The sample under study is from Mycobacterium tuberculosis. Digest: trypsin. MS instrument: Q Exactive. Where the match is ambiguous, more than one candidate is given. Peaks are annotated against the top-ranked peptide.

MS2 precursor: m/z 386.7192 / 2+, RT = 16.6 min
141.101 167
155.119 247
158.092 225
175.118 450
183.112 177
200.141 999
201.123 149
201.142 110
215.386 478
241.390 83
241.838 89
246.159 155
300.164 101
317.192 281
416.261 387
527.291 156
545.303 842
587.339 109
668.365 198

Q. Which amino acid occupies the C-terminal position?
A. Arginine, R.

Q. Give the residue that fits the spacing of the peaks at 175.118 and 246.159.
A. Observed difference: 71.041. Matching residue: alanine (A). Residue mass: 71.037.

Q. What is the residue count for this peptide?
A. Residues: 7.

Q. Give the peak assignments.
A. 200.141 [a2] | 545.303 [y5] | 175.118 [y1] | 416.261 [y4] | 317.192 [y3] | 158.092 [y1-NH3] | 246.159 [y2] | 300.164 [y3-NH3]

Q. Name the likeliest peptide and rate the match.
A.
* NIEVAAR (99%)

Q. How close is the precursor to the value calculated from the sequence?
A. That is an error of -0.1 ppm, since the calculated m/z is 386.7192.

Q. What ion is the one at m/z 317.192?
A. Peak m/z 317.192 -> y3: the last 3 residues (AAR), charge 1+.